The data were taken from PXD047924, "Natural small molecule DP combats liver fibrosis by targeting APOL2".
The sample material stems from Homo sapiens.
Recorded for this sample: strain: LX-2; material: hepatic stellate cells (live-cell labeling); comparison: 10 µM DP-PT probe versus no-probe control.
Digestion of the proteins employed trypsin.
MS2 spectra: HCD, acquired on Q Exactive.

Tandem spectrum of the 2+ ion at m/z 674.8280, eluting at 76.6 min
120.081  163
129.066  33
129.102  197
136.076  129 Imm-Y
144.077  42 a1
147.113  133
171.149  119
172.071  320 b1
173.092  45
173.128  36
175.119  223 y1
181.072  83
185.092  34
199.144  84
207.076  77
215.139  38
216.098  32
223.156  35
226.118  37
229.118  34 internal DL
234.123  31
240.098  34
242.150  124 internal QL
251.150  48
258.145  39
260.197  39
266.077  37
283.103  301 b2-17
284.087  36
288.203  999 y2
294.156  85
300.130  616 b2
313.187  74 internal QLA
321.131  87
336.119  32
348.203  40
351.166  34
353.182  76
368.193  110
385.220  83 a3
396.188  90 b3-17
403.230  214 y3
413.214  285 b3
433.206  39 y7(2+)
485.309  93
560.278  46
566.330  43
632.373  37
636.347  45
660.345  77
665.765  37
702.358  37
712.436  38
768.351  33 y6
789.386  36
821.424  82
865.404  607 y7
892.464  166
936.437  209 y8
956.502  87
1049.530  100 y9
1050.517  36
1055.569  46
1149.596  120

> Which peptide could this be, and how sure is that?
(+43.01)-QQLAPYSDDLR 90%